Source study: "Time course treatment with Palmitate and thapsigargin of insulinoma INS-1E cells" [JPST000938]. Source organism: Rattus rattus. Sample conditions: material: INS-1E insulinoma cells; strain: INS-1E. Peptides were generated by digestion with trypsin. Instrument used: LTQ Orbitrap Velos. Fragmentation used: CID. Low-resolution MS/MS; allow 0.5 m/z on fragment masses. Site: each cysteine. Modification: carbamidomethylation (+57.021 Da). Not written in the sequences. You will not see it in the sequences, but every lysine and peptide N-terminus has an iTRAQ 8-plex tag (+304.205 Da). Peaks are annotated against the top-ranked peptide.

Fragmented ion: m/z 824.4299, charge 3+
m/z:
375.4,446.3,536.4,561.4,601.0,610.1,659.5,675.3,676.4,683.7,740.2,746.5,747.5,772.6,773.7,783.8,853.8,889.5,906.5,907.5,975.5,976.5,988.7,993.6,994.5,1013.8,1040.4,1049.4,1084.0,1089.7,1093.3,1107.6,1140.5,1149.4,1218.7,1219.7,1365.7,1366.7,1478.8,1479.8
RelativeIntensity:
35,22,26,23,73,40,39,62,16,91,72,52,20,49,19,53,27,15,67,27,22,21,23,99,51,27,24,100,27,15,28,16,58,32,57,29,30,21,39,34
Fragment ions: 375.4 is y3 | 446.3 is y4 | 561.4 is y5 | 675.3 is y6 | 746.5 is y7 | 906.5 is y8 | 993.6 is y9 | 659.5 is b4 | 772.6 is b5 | 988.7 is b7 | 1089.7 is b8 | 1218.7 is b9 | 1365.7 is b10 | 683.7 is b10^2 | 1478.8 is b11 | 740.2 is b11^2 | 783.8 is b12^2 | 1013.8 is b16^2 | 1049.4 is b17^2 | 1149.4 is b19^2 | 889.5 is y8-17 | 975.5 is y9-18 | 1040.4 is b17-18^2 | 1140.5 is b19-18^2 | 676.4 is y6+i | 747.5 is y7+i | 773.7 is b5+i | 907.5 is y8+i | 994.5 is y9+i | 1219.7 is b9+i | 1366.7 is b10+i | 1479.8 is b11+i
Candidate sequences:
* GLAILSETEFLSCANDASIR, probability 0.99
PTMs: only the fixed ones
Calculated mass: 2470.2680 Da
Mass error: -0.1 ppm
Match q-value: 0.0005
Observed mass: 2470.268 Da
Stretches of unproven order: G1-I4, S6-E7, S18-I19